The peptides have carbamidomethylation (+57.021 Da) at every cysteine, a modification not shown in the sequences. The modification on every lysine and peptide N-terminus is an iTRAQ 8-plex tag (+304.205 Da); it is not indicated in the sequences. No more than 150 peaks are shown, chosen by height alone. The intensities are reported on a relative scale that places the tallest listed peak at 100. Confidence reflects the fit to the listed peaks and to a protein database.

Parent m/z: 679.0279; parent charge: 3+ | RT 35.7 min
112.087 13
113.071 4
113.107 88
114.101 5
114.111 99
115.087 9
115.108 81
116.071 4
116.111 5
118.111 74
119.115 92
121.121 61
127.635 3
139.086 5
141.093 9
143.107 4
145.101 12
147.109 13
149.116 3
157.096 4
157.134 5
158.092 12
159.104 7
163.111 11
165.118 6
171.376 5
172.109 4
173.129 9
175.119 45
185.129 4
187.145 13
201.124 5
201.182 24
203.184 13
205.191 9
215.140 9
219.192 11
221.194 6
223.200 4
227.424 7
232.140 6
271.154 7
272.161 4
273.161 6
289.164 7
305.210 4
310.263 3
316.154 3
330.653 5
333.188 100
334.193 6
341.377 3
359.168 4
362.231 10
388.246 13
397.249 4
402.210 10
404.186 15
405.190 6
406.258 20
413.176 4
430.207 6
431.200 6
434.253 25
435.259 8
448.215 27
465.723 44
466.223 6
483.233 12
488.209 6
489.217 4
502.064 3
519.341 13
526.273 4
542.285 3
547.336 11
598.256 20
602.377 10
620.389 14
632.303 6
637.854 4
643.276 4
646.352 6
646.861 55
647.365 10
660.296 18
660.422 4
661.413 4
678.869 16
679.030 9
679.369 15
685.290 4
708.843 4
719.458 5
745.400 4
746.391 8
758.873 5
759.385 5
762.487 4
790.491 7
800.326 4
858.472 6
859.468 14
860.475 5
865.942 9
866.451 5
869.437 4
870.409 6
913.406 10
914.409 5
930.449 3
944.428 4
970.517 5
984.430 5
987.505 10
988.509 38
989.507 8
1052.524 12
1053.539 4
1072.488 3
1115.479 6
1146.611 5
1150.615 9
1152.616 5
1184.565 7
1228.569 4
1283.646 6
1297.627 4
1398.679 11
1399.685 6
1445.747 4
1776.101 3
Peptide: TITVALSDGGRPDN(+0.98)TGR
Match confidence: high, 99%
Chemical formula: C77[13C]7H143N26[15N]O31 | Cleavages seen: 11 of 16 | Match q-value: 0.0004 | Observed mass: 2034.062 Da | Residues whose order the peaks leave open: L6-D8, G9-R11, P12-D13
Matched peaks: y1+ = 175.119, y2+ = 232.140, y3+ = 333.188, y4+ = 448.215, y6+ = 660.296, y6++ = 330.653, y9+ = 930.449, y9++ = 465.723, y15++ = 758.873, b1+ = 406.258, b2+ = 519.341, b3+ = 620.389, b4+ = 719.458, b5+ = 790.491, y1-NH3+ = 158.092, y4-H2O+ = 430.207, y6-NH3+ = 643.276, y9-NH3+ = 913.406, y11-NH3+ = 1115.479, y12-NH3+ = 1228.569, y14-NH3+ = 1398.679, b3-H2O+ = 602.377, precursor+++ = 679.030, int. TVA = 272.161, imm R-NH3 = 112.087, intact tag = 305.210, reporter = 113.107, reporter = 114.111, reporter = 115.108, reporter = 116.111, reporter = 118.111, reporter = 119.115, reporter = 121.121, y3+ isotope = 334.193, y9++ isotope = 466.223, precursor+++ isotope = 679.369, y9-NH3+ isotope = 914.409, y14-NH3+ isotope = 1399.685

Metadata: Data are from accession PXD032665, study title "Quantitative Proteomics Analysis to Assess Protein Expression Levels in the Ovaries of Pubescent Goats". Sample source (organism): Capra hircus. The sample: strain: Anhui white goat; material: ovary; itraq mix: prepubertal and pubertal ovaries. Digest: trypsin. Analysis was carried out on Q Exactive HF.